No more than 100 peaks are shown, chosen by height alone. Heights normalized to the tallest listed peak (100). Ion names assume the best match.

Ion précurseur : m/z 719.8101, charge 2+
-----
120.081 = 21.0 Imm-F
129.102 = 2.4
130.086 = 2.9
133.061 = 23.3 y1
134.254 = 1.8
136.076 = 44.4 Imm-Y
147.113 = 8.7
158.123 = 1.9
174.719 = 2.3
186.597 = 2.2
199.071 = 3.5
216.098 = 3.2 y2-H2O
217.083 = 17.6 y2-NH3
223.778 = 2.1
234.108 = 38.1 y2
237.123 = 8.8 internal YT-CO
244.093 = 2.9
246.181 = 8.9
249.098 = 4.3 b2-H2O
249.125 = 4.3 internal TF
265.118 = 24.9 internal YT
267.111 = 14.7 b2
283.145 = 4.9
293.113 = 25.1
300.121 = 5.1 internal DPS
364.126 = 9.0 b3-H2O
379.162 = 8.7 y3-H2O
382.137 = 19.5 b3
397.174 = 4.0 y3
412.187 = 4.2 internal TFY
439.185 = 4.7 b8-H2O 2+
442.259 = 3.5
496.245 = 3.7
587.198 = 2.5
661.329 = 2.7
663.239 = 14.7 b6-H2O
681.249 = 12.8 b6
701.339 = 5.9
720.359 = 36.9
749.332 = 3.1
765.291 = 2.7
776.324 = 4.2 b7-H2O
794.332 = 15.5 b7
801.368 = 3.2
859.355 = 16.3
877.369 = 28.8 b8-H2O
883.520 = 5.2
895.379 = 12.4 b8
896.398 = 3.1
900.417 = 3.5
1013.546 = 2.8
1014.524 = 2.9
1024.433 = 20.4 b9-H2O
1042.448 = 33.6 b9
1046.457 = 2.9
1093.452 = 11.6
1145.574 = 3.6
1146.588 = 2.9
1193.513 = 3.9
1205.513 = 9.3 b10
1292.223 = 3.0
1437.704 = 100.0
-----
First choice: EHDPSDITFYTN
Conf.: 0.99
Modified residues: none
Formula: C63H87N15O24
Monoisotopic mass: 1437.6048 Da
Precursor error: +0.6 ppm
Bonds covered: 8 of 11
Source protein: Stress-induced-phosphoprotein 1 (LOC113497453, A0A7E5VWU5)
Protein positions: 255-266
Termini: one end was not made by the enzyme

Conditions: Organisms in this study: Spodoptera frugiperda and Trichoplusia ni. Enzymatic digestion was performed using trypsin. Fragments with a clear isotope pattern were recalculated as singly charged ions.